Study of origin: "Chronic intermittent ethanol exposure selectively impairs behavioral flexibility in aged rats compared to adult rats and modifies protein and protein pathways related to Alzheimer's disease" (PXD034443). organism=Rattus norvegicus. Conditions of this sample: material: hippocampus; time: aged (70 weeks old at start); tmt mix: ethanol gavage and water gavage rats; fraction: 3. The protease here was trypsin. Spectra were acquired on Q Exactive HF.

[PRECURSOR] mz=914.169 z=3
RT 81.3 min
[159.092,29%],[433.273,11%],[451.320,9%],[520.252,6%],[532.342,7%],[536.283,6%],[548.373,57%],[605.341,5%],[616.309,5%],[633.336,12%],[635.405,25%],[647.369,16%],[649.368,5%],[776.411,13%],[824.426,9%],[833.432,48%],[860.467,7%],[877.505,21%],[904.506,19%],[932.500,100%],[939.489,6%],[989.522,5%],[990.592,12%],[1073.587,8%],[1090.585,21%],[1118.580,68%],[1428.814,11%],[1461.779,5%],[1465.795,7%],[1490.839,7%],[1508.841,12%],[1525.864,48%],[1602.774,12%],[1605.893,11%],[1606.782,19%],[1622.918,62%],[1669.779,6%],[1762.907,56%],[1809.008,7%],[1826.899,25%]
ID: [+304.2071]-QVDEGVWPPPNNLLNQSPK[+304.2071], confident, 99%
Modified residues: a TMTpro tag on the N-terminus and a TMTpro tag on K19 | Calculated monoisotopic mass: 2739.4841 Da | Matched intensity: 78% | Backbone bonds with an ion: 14 of 18 | Protein: SRC kinase signaling inhibitor 1 (Srcin1, Q9QXY2) | Species: Rattus norvegicus
Peak assignments:
[159.092,29%] "imm. W",[433.273,11%] "b1",[451.320,9%] "y1",[520.252,6%] "int. PPPNN",[532.342,7%] "b2",[536.283,6%] "int. PPNNL",[548.373,57%] "y2",[605.341,5%] "unassigned",[616.309,5%] "unassigned",[633.336,12%] "int. PPPNNL",[635.405,25%] "y3",[647.369,16%] "b3",[649.368,5%] "int. PPNNLL",[776.411,13%] "b4",[824.426,9%] "unassigned",[833.432,48%] "b5",[860.467,7%] "unassigned",[877.505,21%] "y5",[904.506,19%] "a6",[932.500,100%] "b6",[939.489,6%] "unassigned",[989.522,5%] "unassigned",[990.592,12%] "y6",[1073.587,8%] "unassigned",[1090.585,21%] "a7",[1118.580,68%] "b7",[1428.814,11%] "y10",[1461.779,5%] "unassigned",[1465.795,7%] "unassigned",[1490.839,7%] "unassigned",[1508.841,12%] "y11-NH3",[1525.864,48%] "y11",[1602.774,12%] "unassigned",[1605.893,11%] "y12-NH3",[1606.782,19%] "unassigned",[1622.918,62%] "y12",[1669.779,6%] "unassigned",[1762.907,56%] "unassigned",[1809.008,7%] "y13",[1826.899,25%] "unassigned"